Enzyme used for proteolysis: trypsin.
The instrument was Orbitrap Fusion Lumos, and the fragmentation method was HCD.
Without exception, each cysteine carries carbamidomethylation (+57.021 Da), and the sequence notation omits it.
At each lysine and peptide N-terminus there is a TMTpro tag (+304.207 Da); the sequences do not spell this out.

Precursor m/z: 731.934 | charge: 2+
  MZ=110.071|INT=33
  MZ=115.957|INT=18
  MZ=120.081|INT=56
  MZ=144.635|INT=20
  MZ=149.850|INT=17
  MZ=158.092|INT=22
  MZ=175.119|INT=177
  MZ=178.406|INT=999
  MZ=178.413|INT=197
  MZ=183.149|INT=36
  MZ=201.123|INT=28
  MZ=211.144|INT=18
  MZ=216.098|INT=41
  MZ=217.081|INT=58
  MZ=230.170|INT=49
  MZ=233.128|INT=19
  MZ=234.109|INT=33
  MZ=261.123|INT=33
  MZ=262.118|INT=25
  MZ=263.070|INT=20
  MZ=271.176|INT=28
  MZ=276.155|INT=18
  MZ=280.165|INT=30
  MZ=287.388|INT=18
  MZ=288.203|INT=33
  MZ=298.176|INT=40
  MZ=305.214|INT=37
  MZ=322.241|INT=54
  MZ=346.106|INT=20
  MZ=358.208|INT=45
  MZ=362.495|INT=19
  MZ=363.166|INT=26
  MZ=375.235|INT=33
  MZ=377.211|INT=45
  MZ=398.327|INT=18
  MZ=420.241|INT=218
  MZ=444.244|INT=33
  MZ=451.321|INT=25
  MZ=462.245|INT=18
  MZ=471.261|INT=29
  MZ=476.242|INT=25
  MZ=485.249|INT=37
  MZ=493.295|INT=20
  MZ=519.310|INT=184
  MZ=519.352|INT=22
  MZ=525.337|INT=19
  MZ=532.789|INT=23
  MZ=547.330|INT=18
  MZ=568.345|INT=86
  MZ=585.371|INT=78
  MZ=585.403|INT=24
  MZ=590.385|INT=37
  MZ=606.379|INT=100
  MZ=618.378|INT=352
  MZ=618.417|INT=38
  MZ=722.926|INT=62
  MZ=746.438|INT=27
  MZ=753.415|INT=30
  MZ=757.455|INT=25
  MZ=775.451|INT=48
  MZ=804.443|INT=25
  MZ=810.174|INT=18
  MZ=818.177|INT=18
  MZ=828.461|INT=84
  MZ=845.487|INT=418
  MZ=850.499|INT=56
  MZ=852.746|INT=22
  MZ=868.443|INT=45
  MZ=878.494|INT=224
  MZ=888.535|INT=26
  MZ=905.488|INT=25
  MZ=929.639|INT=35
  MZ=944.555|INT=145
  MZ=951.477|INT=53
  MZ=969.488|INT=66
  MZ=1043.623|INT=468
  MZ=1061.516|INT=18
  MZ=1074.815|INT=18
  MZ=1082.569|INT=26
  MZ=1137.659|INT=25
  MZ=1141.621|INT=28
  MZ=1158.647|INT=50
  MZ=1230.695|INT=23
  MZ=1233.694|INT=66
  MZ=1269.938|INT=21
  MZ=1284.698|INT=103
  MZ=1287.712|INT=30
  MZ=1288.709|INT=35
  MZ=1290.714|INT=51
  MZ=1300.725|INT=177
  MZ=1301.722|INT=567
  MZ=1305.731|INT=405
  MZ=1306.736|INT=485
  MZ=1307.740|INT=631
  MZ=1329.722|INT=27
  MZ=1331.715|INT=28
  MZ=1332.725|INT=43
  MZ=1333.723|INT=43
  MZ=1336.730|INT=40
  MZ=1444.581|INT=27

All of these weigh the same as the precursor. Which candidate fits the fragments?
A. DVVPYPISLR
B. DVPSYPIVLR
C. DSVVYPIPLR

Result: A, DVVPYPISLR. Ion types: b and y; matched: 11 for A, 6 for B and 4 for C.

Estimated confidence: near certain
What each peak is:
- 1043.62: y9
- 845.49: y7
- 618.38: b3
- 878.49: b5
- 420.24: b1
- 519.31: b2
- 175.12: y1
- 944.56: y8
- 568.35: y5-NH3
- 828.46: y7-NH3
- 585.37: y5
- 722.93: p-H2O++
- 850.50: a5
- 358.21: y3-NH3
- 298.18: int PIS
- 305.21: whole tag
- 590.39: a3
- 375.24: y3
- 288.20: y2
- 280.17: int PIS-H2O
- 471.26: int PYPI
- 271.18: y2-NH3
- 158.09: y1-NH3